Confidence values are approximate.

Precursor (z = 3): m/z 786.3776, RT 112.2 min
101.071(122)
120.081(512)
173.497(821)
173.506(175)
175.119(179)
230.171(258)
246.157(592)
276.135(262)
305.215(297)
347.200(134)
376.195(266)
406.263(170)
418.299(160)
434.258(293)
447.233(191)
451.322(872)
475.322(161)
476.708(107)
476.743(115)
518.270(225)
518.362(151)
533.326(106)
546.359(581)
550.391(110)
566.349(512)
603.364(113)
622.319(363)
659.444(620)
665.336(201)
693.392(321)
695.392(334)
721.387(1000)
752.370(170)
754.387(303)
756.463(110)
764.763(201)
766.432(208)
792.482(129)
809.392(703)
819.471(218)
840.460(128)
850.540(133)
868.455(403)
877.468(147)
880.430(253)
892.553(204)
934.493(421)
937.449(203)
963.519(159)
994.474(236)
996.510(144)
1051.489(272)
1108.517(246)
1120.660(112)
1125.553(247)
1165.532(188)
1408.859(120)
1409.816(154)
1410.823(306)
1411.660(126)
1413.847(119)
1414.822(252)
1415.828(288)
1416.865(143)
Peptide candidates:
  (+304.21)-LGAIC(+57.02)DSGGGGGGGGAGSFAAGSGR (firm, 99%)
Chemical formula: C89[13C]7H154N30[15N]2O35S
Backbone bonds with an ion: 19 of 24
Organism: Mus musculus
Measured neutral mass: 2356.111 Da
Order not fixed by the main ion series: S7-G10, G22-G24
Identified fragments: y1 at 175.119, y4 at 376.195, y5 at 447.233, y6 at 518.270, y7 at 665.336, y8 at 752.370, y9 at 809.392, y10 at 880.430, y11 at 937.449, y12 at 994.474, y13 at 1051.489, y14 at 1108.517, y15 at 1165.532, b1 at 418.299, b2 at 475.322, b3 at 546.359, b4 at 659.444, b5 at 819.471, b6 at 934.493, a3 at 518.362, Imm-F at 120.081, tag ion at 305.215

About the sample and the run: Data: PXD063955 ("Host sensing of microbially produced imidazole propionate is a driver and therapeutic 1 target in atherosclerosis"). The sample was prepared from Mus musculus. Digestion enzyme: trypsin. Instrument: Orbitrap Fusion, HCD.